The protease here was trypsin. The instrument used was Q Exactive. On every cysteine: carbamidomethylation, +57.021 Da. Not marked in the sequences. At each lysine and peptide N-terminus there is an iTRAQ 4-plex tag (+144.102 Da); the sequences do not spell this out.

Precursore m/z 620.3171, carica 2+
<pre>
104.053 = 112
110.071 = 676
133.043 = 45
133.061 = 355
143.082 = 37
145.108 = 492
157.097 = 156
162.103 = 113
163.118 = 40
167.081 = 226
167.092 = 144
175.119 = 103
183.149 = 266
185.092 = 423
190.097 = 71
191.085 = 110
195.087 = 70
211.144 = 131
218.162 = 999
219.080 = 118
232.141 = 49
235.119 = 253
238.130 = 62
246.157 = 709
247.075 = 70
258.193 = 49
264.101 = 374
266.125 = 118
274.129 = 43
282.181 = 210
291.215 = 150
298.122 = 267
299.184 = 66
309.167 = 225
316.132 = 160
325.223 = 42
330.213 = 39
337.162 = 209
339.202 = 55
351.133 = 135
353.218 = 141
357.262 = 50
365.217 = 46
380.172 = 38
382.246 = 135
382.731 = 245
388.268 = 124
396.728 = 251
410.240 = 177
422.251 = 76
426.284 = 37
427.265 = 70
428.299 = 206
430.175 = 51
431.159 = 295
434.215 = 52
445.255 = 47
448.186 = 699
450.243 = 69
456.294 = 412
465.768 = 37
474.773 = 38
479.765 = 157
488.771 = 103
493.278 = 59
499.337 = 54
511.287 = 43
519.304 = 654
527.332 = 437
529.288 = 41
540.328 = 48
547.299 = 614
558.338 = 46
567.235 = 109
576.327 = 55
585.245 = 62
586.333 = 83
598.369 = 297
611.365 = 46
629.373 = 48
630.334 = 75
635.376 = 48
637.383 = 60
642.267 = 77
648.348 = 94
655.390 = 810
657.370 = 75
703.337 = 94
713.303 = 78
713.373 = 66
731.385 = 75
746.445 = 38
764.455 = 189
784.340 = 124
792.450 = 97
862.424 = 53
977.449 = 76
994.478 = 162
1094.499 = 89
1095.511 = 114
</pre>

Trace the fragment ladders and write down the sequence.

Given a precursor m/z of 620.3171 and a charge of 2+, the neutral mass equals 1238.620 Da.

The y-ion series, read from the C-terminus, with a start of 19.018 (water plus a proton):
y1 133.061: +114.043 = N
y2 264.101: +131.040 = M
y3 351.133: +87.032 = S
y4 448.186: +97.053 = P
y5 585.245: +137.059 = H
y6 642.267: +57.022 = G
y7 713.303: +71.036 = A
y8 784.340: +71.037 = A
y10 994.478: +210.138 = a gap that could be L/I + P
From the final y ion to the full peptide (MH+): 245.15 = T with the terminal +144.10

b ladder, starting at 1.007 for a proton, read from the N-terminus:
b1 246.157: +245.150 = T with the terminal +144.10
b3 456.294: +210.137 = a gap that could be L/I + P
b4 527.332: +71.038 = A
b5 598.369: +71.037 = A
b6 655.390: +57.021 = G
b7 792.450: +137.060 = H

Result: T<gap 210.137>AAGHPSMN, incomplete where a mass is shown.

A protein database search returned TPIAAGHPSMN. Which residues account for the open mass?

PI weighs 210.137, for the gap of 210.137.
The whole peptide comes to 1238.620 Da, against 1238.620 measured.

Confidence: firm
Annotated peaks: [(133.061, "y1+"), (264.101, "y2+"), (351.133, "y3+"), (448.186, "y4+"), (585.245, "y5+"), (642.267, "y6+"), (713.303, "y7+"), (784.340, "y8+"), (994.478, "y10+"), (246.157, "b1+"), (456.294, "b3+"), (527.332, "b4+"), (598.369, "b5+"), (655.390, "b6+"), (792.450, "b7+"), (396.728, "b7++"), (445.255, "b8++"), (488.771, "b9++"), (247.075, "y2-NH3+"), (430.175, "y4-H2O+"), (431.159, "y4-NH3+"), (567.235, "y5-H2O+"), (977.449, "y10-NH3+"), (637.383, "b6-H2O+"), (479.765, "b9-H2O++"), (218.162, "a1+"), (428.299, "a3+"), (499.337, "a4+"), (764.455, "a7+"), (143.082, "int AA"), (157.097, "int PS-CO"), (167.081, "int PS-H2O"), (167.092, "int GH-CO"), (183.149, "int PI-CO"), (185.092, "int PS"), (191.085, "int SM-CO"), (195.087, "int GH"), (211.144, "int PI"), (219.080, "int SM"), (235.119, "int HP"), (266.125, "int AGH"), (282.181, "int PIA"), (298.122, "int PSM-H2O"), (316.132, "int PSM"), (337.162, "int AAGH"), (353.218, "int PIAA"), (410.240, "int PIAAG"), (547.299, "int PIAAGH"), (104.053, "Imm-M"), (110.071, "Imm-H"), (145.108, "whole tag")]